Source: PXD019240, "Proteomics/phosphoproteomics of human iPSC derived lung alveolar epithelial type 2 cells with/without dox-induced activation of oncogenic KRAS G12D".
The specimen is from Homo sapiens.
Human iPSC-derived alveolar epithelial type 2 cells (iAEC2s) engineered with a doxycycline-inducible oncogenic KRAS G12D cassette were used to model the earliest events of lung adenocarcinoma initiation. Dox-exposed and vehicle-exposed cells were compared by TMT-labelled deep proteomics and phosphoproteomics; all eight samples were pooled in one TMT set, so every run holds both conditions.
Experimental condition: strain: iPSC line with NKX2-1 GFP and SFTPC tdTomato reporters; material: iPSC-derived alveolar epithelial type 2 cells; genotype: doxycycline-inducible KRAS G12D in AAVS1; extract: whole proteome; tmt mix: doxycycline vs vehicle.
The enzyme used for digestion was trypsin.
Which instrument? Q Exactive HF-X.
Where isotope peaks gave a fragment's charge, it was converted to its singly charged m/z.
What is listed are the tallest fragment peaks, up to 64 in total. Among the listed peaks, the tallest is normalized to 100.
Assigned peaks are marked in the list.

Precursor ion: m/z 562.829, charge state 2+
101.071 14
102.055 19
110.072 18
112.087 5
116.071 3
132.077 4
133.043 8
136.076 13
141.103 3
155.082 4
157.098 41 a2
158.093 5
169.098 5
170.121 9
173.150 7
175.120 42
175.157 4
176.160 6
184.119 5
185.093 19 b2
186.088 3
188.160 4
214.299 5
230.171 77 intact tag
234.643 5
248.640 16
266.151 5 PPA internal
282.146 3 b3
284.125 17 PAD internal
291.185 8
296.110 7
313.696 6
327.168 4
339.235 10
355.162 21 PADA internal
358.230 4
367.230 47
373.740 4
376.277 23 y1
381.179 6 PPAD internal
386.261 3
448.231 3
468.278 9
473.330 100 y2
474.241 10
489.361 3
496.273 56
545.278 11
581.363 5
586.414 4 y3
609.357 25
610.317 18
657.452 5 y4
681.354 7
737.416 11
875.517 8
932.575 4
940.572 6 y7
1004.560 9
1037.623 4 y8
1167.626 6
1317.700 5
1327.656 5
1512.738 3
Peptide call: SPPADAIPK[TMT6plex] (confidence 99%)
PTMs: a TMT 6/10/11-plex tag on K9; Elemental formula: C48[13C]4H86N11[15N]O15; Theoretical neutral mass: 1123.6440 Da; Intensity explained: 40%; Bond coverage: 7 of 8; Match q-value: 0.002; Protein: Regulator of chromosome condensation (RCC1, P18754); Species: Homo sapiens; Observed mass: 1123.643 Da; Stretches of unproven order: A4-D5